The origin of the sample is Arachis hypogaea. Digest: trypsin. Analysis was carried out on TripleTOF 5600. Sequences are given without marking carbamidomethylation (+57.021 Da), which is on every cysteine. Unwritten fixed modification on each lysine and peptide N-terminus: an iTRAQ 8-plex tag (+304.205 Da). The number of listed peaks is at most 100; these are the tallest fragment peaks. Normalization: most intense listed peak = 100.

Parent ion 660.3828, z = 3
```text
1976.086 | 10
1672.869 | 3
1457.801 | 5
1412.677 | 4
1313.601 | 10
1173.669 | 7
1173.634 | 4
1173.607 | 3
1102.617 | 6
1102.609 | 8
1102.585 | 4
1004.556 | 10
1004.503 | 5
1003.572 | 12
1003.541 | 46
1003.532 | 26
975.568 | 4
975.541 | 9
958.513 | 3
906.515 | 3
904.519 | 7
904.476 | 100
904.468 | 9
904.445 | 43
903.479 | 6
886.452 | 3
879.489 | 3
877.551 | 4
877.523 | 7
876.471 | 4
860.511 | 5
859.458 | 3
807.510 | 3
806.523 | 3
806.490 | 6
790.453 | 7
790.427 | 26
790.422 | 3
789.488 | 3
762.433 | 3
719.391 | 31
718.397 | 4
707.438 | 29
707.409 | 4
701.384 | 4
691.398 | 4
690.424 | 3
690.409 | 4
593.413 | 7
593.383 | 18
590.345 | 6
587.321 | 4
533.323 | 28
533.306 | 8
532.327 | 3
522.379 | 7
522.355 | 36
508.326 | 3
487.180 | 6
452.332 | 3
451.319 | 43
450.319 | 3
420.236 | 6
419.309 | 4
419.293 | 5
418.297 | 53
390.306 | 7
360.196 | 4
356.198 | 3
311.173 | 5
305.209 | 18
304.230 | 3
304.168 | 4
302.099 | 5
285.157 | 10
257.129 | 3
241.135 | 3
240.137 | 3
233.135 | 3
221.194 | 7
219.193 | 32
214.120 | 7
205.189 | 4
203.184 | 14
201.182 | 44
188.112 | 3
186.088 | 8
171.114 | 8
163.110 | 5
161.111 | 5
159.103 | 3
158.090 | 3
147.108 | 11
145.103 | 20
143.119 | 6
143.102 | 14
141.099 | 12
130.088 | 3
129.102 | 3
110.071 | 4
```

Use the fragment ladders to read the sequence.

Neutral precursor mass: 1978.127 Da, from m/z 660.3828 at charge 3+.

The y-ion series, read from the C-terminus, with a start of 19.018 (water plus a proton):
y1 451.319: +432.301 = K(+304.21)
y2 522.355: +71.036 = A
y3 593.383: +71.028 = A
y4 707.438: +114.055 = N
y5 806.490: +99.052 = V
Last y -> MH+ (whole peptide): 1172.64 = an open gap

Start at 1.007 (a proton) and follow the b series from the N-terminus:
b1 418.297: +417.290 = L/I with the terminal +304.21
b2 533.323: +115.026 = tentatively D
b3 590.345: +57.022 = G
b4 719.391: +129.046 = E
b5 790.427: +71.036 = A
b6 904.468: +114.041 = N
b7 1003.532: +99.064 = V
b8 1102.609: +99.077 = V
b9 1173.634: +71.025 = A
b? 1457.801: +284.167 = possibly Q + R
From the last b ion to the whole peptide (MH+, less water): 503.32 = possibly A + K(+304.21)

Reading, N- to C-terminus: L[115.026]GEANVVAVNAAK (unresolved stretches are given as masses). L stands for leucine or isoleucine, which have the same mass.

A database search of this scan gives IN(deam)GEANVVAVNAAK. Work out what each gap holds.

Gap 115.026 -> N(deam) (115.027)
Whole peptide: calculated 1978.131 Da, measured 1978.127.

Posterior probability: 99%
Annotated peaks:
451.319: y1
522.355: y2
593.383: y3
707.438: y4
806.490: y5
877.551: y6
418.297: b1
533.323: b2
590.345: b3
719.391: b4
790.427: b5
904.468: b6
1003.532: b7
1102.609: b8
1173.634: b9
1457.801: b12
690.409: y4-17
789.488: y5-17
860.511: y6-17
701.384: b4-18
886.452: b6-18
390.306: a1
691.398: a4
762.433: a5
876.471: a6
975.541: a7
285.157: ANV internal
302.099: N(deam)GE internal